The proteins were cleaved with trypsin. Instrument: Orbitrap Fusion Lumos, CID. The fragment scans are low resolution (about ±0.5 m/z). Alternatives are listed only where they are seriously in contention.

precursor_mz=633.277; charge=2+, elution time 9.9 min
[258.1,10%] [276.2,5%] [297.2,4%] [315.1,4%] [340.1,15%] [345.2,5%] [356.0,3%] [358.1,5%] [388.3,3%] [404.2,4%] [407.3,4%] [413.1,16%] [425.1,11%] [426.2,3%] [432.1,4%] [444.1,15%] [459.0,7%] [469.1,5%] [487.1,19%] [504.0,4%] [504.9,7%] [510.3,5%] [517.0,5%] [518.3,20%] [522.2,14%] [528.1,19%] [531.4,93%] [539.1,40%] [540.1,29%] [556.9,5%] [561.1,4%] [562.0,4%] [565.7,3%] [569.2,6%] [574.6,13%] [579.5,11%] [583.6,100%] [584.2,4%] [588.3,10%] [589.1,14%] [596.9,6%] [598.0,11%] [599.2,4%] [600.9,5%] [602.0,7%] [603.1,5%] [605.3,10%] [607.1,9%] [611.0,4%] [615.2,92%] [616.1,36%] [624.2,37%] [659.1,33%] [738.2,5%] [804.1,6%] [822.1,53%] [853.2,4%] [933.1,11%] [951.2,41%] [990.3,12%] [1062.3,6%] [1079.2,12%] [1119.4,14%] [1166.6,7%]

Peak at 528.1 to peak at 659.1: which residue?
The gap is 131.0, which matches methionine (M), residue mass 131.0.

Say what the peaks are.
583.6: y9²⁺; 822.1: y6; 951.2: y7; 624.2: parent-H2O²⁺; 659.1: y5; 528.1: y4; 413.1: y3; 444.1: b4; 1119.4: b9; 589.1: b5-H2O; 574.6: y9-H2O²⁺; 1079.2: y8; 990.3: b8; 258.1: y2-H2O; 607.1: b5; 804.1: y6-H2O; 1062.3: y8-NH3; 276.2: y2; 738.2: b6; 853.2: b7; 297.2: b3-H2O; 315.1: b3

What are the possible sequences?
1. VSQEYMDHEK [0.99]

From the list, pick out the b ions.
b3, b4, b5, b6, b7, b8 and b9.

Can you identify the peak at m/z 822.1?
m/z 822.1 corresponds to y6, i.e. the last 6 residues (YMDHEK), charge 1+.

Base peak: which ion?
That's y9²⁺ at m/z 583.6, in other words the last 9 residues (SQEYMDHEK), charge 2+.